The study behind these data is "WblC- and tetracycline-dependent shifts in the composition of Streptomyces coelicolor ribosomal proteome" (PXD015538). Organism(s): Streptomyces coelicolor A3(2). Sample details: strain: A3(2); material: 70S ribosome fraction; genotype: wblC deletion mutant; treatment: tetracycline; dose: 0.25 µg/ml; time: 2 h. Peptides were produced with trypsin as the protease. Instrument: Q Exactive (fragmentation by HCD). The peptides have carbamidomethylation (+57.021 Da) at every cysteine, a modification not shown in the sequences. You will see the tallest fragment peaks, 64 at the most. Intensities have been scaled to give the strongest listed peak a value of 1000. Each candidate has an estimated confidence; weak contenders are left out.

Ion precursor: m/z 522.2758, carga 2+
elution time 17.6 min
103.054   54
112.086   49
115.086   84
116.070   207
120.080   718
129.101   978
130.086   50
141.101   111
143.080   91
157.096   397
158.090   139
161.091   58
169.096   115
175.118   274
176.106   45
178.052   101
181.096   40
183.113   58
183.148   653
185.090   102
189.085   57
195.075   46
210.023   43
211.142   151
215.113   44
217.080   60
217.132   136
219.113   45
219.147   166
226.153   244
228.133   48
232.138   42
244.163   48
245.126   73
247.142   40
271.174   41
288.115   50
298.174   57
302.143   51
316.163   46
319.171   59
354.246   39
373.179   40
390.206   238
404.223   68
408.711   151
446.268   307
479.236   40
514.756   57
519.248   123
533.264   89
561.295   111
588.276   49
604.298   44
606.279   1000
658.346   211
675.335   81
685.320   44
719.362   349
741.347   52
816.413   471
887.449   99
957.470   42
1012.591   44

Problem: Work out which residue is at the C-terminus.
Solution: It is arginine (R).

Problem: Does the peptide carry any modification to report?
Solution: None.

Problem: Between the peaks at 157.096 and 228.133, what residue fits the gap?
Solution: Delta = 71.037; match: alanine (A) (residue mass 71.037).

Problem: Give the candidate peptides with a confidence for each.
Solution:
1) GVAPISEASGR, 99%

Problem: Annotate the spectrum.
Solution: 112.086 [imm(R-NH3)] | 129.101 [a2] | 141.101 [int. AP-CO] | 157.096 [b2] | 158.090 [y1-NH3] | 169.096 [int. AP] | 175.118 [y1] | 183.148 [int. PI-CO] | 189.085 [int. SE-CO] | 211.142 [int. PI] | 215.113 [y2-NH3] | 217.080 [int. SE] | 228.133 [b3] | 232.138 [y2] | 288.115 [int. SEA] | 298.174 [int. PIS] | 302.143 [y3-NH3] | 319.171 [y3] | 373.179 [y4-NH3] | 390.206 [y4] | 408.711 [y8++] | 519.248 [y5] | 606.279 [y6] | 719.362 [y7] | 816.413 [y8] | 887.449 [y9]

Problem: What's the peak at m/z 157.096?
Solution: Peak at m/z 157.096, assigned b2: the first 2 residues (GV), charge 1+.